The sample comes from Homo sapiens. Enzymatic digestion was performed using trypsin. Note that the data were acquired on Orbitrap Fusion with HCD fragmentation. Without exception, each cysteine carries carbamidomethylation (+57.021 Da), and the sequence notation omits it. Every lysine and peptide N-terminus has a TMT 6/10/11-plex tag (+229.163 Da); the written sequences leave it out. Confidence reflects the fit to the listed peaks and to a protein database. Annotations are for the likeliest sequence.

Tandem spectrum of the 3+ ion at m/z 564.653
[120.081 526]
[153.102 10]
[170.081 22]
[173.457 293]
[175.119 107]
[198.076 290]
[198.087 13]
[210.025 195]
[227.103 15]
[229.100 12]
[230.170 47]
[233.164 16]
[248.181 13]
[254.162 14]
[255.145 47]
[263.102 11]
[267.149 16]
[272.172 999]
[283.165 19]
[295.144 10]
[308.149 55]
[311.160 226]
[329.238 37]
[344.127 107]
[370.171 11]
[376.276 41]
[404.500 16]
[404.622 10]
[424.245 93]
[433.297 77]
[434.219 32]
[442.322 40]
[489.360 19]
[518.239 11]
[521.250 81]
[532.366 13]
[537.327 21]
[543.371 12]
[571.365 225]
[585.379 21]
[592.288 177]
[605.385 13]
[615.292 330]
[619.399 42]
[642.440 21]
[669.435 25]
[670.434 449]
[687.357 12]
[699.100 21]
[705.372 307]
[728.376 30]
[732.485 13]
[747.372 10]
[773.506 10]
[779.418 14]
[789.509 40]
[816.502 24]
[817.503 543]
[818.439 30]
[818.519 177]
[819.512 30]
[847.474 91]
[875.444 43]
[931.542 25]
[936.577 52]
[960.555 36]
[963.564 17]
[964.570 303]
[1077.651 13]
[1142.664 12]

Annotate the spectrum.
y1 (175.119), y2 (272.172), y4 (518.239), y5 (615.292), y5^2+ (308.149), y6 (728.376), y7 (875.444), b1 (329.238), b2 (442.322), b3 (571.365), b4 (670.434), b5 (817.503), b6 (964.570), b7 (1077.651), y2-H2O (254.162), y2-NH3 (255.145), y3-NH3 (370.171), a3 (543.371), a4 (642.440), a5 (789.509), a6 (936.577), PM internal (229.100), FF-CO internal (267.149), FF internal (295.144), PMD internal (344.127), imm(F) (120.081), cleaved tag (230.170)

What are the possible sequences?
VLEVFFIPMDPR
Est. probability: 99%
Probable co-eluting peptide: EIIFDLLSVGK, 3+, precursor 564.68. Ions: y1 (376.276), y2 (433.297), y3 (532.366), b3 (585.379), y4 (619.399), y5 (732.485), b5 (847.474), b6 (960.555)